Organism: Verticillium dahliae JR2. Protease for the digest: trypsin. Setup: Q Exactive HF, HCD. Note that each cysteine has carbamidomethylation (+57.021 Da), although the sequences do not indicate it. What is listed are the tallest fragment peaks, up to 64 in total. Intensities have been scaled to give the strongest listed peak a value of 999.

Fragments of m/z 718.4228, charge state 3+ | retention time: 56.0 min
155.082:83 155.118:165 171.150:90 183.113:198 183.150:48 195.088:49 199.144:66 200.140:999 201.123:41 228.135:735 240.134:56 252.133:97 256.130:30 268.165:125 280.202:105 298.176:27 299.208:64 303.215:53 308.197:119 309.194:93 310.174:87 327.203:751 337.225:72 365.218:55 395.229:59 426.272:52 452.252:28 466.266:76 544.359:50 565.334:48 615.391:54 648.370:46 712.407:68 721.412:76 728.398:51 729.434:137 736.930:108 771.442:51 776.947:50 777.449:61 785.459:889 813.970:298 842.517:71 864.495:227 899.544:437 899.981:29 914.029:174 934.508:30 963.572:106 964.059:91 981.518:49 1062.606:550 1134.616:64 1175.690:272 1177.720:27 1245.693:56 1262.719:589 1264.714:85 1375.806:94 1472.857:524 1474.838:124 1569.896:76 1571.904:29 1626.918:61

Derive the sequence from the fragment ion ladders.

The 3+ precursor ion, m/z 718.4228, has neutral mass 2152.247 Da.

Starting from water plus a proton (19.018), the y series reads from the C-terminus:
y2 303.215: +284.197 = a gap (could be K + R, in either order)
y4 544.359: +241.144 = a gap (could be L/I + Q, in either order)
y5 615.391: +71.032 = A
y6 729.434: +114.043 = N
y7 842.517: +113.083 = L/I
y8 899.544: +57.027 = G
y9 1062.606: +163.062 = Y
y10 1175.690: +113.084 = L/I
y11 1262.719: +87.029 = S
y12 1375.806: +113.087 = L/I
y13 1472.857: +97.051 = P
y14 1569.896: +97.039 = P
y15 1626.918: +57.022 = G
Last y -> MH+ (whole peptide): 526.34 = a gap, not read here

The b ions, taken from the N-terminus, build up from a proton (1.007):
b2 228.135: +227.128 = a gap (could be A + R, or L/I + N, or Q + V, in either order)
b3 327.203: +99.068 = V
b4 426.272: +99.069 = V

From b 426.272, y 1626.918 and the neutral mass: 101.07 = T

Result: [227.128 Da]VVTGPPLSLYGLNA[241.144 Da][284.197 Da], incomplete where a mass is shown. L = Leu or Ile.

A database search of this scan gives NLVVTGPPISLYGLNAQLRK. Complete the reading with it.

Gap 227.128 -> NL (227.127)
Gap 241.144 -> QL (241.143)
Gap 284.197 -> RK (284.196)
Its calculated mass is 2152.237 Da, and the precursor gives 2152.247.

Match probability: 99%
Labelled peaks: 155.082: int. GP; 171.150: int. VV-CO; 183.113: int. VT-H2O; 199.144: int. VV; 200.140: a(2)+; 201.123: int. VT; 228.135: b(2)+; 252.133: int. GPP; 256.130: int. TGP; 298.176: int. PIS; 299.208: a(3)+; 303.215: y(2)+; 308.197: y(5)++; 309.194: b(3)-H2O+; 310.174: b(3)-NH3+; 327.203: b(3)+; 365.218: y(6)++; 395.229: int. PPIS; 426.272: b(4)+; 544.359: y(4)+; 615.391: y(5)+; 712.407: p-H2O+++; 729.434: y(6)+; 736.930: y(13)++; 776.947: y(14)-NH3++; 777.449: y(14)-NH3++ 13C; 785.459: y(14)++; 813.970: y(15)++; 842.517: y(7)+; 864.495: y(16)++; 899.544: y(8)+; 914.029: y(17)++; 963.572: y(18)++; 1062.606: y(9)+; 1175.690: y(10)+; 1245.693: y(11)-NH3+; 1262.719: y(11)+; 1375.806: y(12)+; 1472.857: y(13)+; 1569.896: y(14)+; 1626.918: y(15)+